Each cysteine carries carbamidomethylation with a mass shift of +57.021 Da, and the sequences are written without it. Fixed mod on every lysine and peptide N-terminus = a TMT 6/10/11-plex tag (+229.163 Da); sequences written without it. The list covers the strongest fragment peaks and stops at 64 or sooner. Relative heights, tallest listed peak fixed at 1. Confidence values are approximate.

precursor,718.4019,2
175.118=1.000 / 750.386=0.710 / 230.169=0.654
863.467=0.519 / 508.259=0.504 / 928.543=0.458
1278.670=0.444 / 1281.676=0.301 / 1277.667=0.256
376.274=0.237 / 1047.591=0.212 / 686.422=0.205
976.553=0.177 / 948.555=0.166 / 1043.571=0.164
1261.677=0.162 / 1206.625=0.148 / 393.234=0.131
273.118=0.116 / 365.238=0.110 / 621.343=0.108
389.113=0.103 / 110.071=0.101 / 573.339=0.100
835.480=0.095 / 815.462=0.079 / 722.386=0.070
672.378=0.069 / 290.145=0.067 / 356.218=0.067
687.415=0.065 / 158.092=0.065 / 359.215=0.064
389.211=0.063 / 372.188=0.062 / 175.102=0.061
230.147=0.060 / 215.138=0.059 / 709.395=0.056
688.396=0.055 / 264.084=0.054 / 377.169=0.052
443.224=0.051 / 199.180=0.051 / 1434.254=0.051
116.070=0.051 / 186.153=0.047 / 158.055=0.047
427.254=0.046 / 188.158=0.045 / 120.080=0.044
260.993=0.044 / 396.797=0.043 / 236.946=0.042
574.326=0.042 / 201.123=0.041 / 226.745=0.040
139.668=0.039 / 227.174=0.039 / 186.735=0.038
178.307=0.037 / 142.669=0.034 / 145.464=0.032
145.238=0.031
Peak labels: y1-NH3 at 158.09 | y1 at 175.12 | internal IL-CO at 199.18 | internal IL at 227.17 | whole tag at 230.17 | y2-NH3 at 273.12 | y2 at 290.15 | internal LEI at 356.22 | a1 at 365.24 | y3-NH3 at 372.19 | y3 at 389.21 | b1 at 393.23 | internal EILA at 427.25 | y4-NH3 at 443.22 | b2 at 508.26 | y5 at 573.34 | b3 at 621.34 | y6 at 686.42 | p-H2O 2+ at 709.40 | a4 at 722.39 | b4 at 750.39 | y7 at 815.46 | a5 at 835.48 | b5 at 863.47 | y8 at 928.54 | a6 at 948.56 | b6 at 976.55 | y9 at 1043.57 | b7 at 1047.59 | b9 at 1261.68
Putative peptide: YDLEILAVDR
ID confidence: 99%
Close rivals: none
Modifications: only the fixed ones | Formula: C62[13C]4H107N14[15N]O20 | Calculated monoisotopic mass: 1434.7921 Da | Backbone bonds with an ion: 9 of 9 | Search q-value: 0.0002 | Observed mass: 1434.789 Da | Order not fixed by the main ion series: none

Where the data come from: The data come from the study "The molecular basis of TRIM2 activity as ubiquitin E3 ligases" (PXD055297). The study's record names Homo sapiens and Mus musculus. Recorded for this sample: method: TMT isobaric labelling, high pH reversed-phase fractionation, nanoLC-MS/MS DDA; fraction: fraction 10. The proteins had been digested by trypsin. Dissociation method: HCD.